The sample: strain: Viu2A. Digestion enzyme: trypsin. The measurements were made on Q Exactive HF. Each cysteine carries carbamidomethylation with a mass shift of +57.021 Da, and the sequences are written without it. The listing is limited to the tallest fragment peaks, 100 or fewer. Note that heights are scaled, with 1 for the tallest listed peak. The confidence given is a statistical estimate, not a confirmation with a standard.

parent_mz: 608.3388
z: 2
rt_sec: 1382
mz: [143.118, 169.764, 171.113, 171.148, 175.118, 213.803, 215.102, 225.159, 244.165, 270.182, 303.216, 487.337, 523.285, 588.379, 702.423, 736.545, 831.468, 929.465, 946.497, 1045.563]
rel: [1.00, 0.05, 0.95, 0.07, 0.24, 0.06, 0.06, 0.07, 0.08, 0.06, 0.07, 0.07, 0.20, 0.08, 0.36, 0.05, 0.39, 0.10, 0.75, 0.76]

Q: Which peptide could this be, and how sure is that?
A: AVVDENTAIKR, probability 0.99

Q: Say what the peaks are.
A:
- y1, 175.12
- y2, 303.22
- y4, 487.34
- y5, 588.38
- y6, 702.42
- y7, 831.47
- y8, 946.50
- y9, 1045.56
- y9++, 523.29
- b2, 171.11
- b3, 270.18
- y8-NH3, 929.47
- a2, 143.12
- int. VD, 215.10

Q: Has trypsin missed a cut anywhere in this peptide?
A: Cleavage was missed after K10, for a total of 1.